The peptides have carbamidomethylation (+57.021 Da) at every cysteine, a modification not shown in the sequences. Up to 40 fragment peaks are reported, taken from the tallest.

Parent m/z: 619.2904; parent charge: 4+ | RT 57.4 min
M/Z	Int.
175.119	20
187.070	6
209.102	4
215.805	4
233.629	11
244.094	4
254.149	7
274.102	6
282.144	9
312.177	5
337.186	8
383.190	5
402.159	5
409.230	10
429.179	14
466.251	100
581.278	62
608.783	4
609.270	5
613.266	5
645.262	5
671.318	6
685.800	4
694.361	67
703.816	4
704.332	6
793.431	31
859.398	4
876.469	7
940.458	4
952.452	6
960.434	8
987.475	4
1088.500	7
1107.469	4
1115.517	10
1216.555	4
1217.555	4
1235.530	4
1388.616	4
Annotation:
175.119,y1
312.177,y2
409.230,y3
466.251,y4
233.629,y4++
581.278,y5
694.361,y6
793.431,y7
940.458,y8
671.318,y12++
187.070,b2
703.816,b13++
876.469,y8-CH4SO
282.144,b3-H2O
383.190,b4-CH4SO
429.179,b4-H2O
952.452,b9-H2O
1115.517,b10-H2O
1216.555,b11-H2O
608.783,b11-H2O++
1388.616,b13-H2O
209.102,int HA
244.094,int DQ
274.102,int TGD
402.159,int TGDQ
1217.555,b11-H2O M+1
Matches:
1. EGLM(+15.99)TTIHAYTGDQM(+15.99)VLDGPHR (prob. 99%)
PTMs: oxidation on M4 and oxidation on M15
Molecular formula: C104H164N30O36S2
Theoretical neutral mass: 2473.1366 Da
Error: -1.7 ppm
Matched intensity: 85%
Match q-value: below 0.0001
Measured neutral mass: 2473.132 Da

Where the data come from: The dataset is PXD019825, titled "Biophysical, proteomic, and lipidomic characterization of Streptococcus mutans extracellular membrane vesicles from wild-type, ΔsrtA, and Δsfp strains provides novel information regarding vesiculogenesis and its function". Organism(s): Streptococcus mutans serotype C. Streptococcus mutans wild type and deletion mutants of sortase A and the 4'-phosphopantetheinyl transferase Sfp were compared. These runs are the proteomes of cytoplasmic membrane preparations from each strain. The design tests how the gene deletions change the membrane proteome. Recorded for this sample: material: cytoplasmic membrane; medium: Terleckyj defined medium; genotype: srtA deletion. The digest was prepared with trypsin. For these measurements the instrument was Q Exactive HF.